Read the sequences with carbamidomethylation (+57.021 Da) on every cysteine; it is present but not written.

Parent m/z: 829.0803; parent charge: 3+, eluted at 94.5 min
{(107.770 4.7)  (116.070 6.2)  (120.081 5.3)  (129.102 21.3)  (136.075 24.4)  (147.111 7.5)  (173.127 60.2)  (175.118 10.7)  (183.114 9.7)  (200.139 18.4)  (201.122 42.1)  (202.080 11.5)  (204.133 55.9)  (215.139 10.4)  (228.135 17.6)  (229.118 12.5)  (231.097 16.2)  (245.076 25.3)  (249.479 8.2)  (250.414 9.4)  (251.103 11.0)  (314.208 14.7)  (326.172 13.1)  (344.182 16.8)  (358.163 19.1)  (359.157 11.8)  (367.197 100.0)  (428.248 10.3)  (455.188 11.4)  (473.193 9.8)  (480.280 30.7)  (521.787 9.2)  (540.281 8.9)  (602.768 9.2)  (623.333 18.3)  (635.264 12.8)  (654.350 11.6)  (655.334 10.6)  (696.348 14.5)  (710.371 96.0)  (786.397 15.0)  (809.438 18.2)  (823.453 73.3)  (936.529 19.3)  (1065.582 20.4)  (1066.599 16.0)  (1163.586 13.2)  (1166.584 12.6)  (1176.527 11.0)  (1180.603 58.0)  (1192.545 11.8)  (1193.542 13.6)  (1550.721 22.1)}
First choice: SLLNSGVDYENIDEILSE(+14.02)IYGK, 90%
PTMs: methylation on E18; Elemental formula: C110H173N25O40; Mass error: -3.3 ppm; Bonds covered: 15 of 21; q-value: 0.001; Order taken from the database: S1-L2, S5-D8, Y9-N11
Fragment assignments:
- y3, 367.197
- y6, 710.371
- y7, 823.453
- a2, 173.127
- y10, 1180.603
- y2, 204.133
- b2, 201.122
- y4, 480.280
- int DE, 245.076
- immonium Y, 136.075
- y1-H2O, 129.102
- y9, 1065.582
- y8, 936.529
- int IDE, 358.163
- int LN-CO, 200.139
- y5, 623.333
- int LN, 228.135
- int LSE(+14.02), 344.182
- int SE(+14.02), 231.097
- b8, 786.397
- b3, 314.208
- b11 M+1, 1193.542
- y10-NH3, 1163.586
- int LSE(+14.02)-H2O, 326.172
- int ID, 229.118
- int SGVD, 359.157
- b11, 1192.545
- b7-NH3, 654.350
- int NS, 202.080
- b4, 428.248
- b2-H2O, 183.114
- y1, 147.111

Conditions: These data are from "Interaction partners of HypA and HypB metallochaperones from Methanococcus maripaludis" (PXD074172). The sample was sourced from Methanococcus maripaludis. Strep-tagged bait proteins purified on Strep-Tactin resin; bait-containing fractions combined and processed (some as gel bands); LC-MS/MS on Orbitrap Fusion Lumos. The sample: material: Strep-Tactin affinity-purified protein complexes. Cleavage enzyme: trypsin. Source instrument: Orbitrap Fusion Lumos.